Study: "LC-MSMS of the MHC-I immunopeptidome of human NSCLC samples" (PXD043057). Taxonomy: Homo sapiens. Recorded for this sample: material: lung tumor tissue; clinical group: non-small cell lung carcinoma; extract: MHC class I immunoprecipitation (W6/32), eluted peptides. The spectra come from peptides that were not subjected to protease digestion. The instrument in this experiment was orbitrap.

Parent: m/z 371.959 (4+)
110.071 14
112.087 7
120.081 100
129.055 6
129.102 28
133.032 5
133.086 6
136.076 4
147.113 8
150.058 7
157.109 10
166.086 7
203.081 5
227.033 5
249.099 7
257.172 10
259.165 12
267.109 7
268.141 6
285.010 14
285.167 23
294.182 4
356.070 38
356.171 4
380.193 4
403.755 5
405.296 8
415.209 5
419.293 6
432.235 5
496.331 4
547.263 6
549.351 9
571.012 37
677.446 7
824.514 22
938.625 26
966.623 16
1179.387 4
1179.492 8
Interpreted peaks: y1 (147.11) | y2 (294.18) | y4 (549.35) | y5 (677.45) | y6 (824.51) | b2 (285.17) | b3 (432.24) | b4 (547.26) | y1-H2O (129.10) | b2-NH3 (268.14) | b3-NH3 (415.21) | a2 (257.17) | imm. R-NH3 (112.09) | imm. F (120.08)
Best candidate: RQFDNFKRVFK (99%)
Modifications: none | Molecular formula: C69H105N21O16 | Calculated monoisotopic mass: 1483.8048 Da | Protein match: Acidic fibroblast growth factor intracellular-binding protein (FIBP, O43427) | Protein positions: 136-146 | Organism: Homo sapiens | Neutral mass: 1483.807 Da